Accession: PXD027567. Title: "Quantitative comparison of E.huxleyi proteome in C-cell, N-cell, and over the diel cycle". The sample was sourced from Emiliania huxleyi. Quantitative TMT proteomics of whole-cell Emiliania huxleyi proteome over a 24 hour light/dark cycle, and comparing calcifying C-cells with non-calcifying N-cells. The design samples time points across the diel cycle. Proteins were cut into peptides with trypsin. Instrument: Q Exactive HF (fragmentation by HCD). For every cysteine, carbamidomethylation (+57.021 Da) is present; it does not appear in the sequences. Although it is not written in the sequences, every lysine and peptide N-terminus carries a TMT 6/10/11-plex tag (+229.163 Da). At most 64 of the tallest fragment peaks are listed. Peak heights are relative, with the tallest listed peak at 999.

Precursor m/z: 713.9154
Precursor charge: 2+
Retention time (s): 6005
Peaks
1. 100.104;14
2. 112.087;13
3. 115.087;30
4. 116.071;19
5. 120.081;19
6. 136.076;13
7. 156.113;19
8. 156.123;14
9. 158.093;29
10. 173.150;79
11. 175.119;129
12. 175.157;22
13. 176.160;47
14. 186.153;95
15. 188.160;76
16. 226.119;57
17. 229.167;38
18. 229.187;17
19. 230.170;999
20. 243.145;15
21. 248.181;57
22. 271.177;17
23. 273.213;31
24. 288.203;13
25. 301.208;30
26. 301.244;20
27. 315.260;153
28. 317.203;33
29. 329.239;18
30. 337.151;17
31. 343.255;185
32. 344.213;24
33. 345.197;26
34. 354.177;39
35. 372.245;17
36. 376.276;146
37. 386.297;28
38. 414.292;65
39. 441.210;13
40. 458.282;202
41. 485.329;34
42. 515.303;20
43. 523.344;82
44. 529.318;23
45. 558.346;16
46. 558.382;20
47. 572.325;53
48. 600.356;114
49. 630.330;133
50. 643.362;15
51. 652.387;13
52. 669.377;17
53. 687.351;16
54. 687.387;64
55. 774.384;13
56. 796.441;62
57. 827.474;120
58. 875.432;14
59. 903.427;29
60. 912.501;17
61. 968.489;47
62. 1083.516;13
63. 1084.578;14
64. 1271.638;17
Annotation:
175.119  y1
288.203  y2
827.474  y7
1084.578  y10
343.255  b1
414.292  b2
485.329  b3
600.356  b4
687.387  b5
912.501  b7
158.093  y1-NH3
271.177  y2-NH3
669.377  b5-H2O
315.260  a1
386.297  a2
354.177  int. PQQ
441.210  int. SPQQ
112.087  imm R-NH3
230.170  intact tag
Best hit: LAADSPQQVLR
Assignment confidence: 99%
Also possible: n/a
Formula: C59[13C]4H108N17[15N]O19 | Precursor error: +1.4 ppm | Intensity explained: 54% | Cleavages seen: 8 of 10 | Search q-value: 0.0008